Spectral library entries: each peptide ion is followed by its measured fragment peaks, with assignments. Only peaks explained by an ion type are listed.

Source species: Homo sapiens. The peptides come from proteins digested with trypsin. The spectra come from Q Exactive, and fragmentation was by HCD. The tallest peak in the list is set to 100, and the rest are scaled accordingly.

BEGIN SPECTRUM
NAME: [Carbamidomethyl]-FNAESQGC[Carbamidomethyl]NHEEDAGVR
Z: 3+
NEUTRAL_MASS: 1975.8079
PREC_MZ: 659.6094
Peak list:
120.08 12% [imm F]
175.12 14% [y1]
177.10 100% [a1]
201.09 6% [int. AE]
319.14 22% [b2]
331.21 4% [y3]
390.18 7% [b3]
402.25 30% [y4]
517.27 5% [y5]
622.26 18% [y11(2+)]
646.32 7% [y6]
677.78 10% [y12-NH3(2+)]
721.29 5% [y13-NH3(2+)]
729.80 27% [y13(2+)]
775.36 12% [y7]
785.32 7% [y14-H2O(2+)]
794.32 9% [y14(2+)]
821.33 5% [y15-NH3(2+)]
829.84 19% [y15(2+)]
878.35 6% [y16-NH3(2+)]
886.86 6% [y16(2+)]
912.41 8% [y8]
1026.46 6% [y9]
1243.51 8% [y11]
END SPECTRUM
Conf.: 85%

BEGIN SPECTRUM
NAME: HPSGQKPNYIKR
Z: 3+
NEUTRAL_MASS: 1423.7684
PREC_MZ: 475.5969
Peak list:
110.07 100% [imm H]
157.10 4% [int. PS-CO]
175.12 21% [y1]
185.09 4% [int. PS]
212.10 3% [int. PN]
235.12 37% [b2]
273.12 4% [int. SGQ]
303.21 3% [y2]
304.14 3% [b3-H2O]
370.17 7% [int. PSGQ]
395.73 12% [y6(2+)]
416.30 5% [y3]
429.91 13% [y11(3+)]
459.78 4% [y7(2+)]
469.59 22% [precursor-H2O(3+)]
489.22 2% [b5-H2O]
498.27 4% [int. PSGQK]
552.32 6% [y9(2+)]
579.36 8% [y4]
586.83 3% [y10-H2O(2+)]
587.32 5% [y10-NH3(2+)]
595.83 21% [y10(2+)]
617.32 4% [b6-H2O]
635.85 6% [y11-NH3(2+)]
644.36 33% [y11(2+)]
693.40 9% [y5]
773.43 3% [y6-NH3]
790.46 48% [y6]
918.55 6% [y7]
END SPECTRUM
Conf.: 99%